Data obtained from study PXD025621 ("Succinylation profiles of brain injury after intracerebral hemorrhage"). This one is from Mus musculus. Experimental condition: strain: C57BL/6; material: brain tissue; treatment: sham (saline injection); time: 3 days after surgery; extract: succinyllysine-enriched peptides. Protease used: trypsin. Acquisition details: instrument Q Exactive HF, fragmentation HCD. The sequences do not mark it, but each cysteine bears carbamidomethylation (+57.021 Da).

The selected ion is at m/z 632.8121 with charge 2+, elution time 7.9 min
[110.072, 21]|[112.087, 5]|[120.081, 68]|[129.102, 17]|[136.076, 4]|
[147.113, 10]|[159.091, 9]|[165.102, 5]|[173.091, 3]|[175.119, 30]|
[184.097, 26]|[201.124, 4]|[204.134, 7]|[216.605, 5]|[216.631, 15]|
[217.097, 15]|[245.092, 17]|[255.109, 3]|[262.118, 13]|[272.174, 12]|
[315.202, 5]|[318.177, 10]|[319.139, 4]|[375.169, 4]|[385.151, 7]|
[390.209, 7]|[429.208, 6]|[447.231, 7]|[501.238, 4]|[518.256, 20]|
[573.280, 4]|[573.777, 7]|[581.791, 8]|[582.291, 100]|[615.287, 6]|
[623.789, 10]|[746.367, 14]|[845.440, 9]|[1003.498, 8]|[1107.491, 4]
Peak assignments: y1 +K 147.113 | y2 +G 204.134 | y3 +N 318.177 | y5 +AE 518.256 | y6 +K[Succinyl] 746.367 | y7 +V 845.440 | y9 +GT 1003.498 | b2 +FN 262.118 | b3 +G 319.139 | y1-H2O 129.102 | y4-H2O 429.208 | b2-NH3 245.092 | Imm-F 120.081
Rank 1: FNGTVK[Succinyl]AENGK
How sure: 99%
Mods: succinylation on K6
Matched intensity: 38%
Cleavages seen: 8 of 10
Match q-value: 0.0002
Observed mass: 1263.610 Da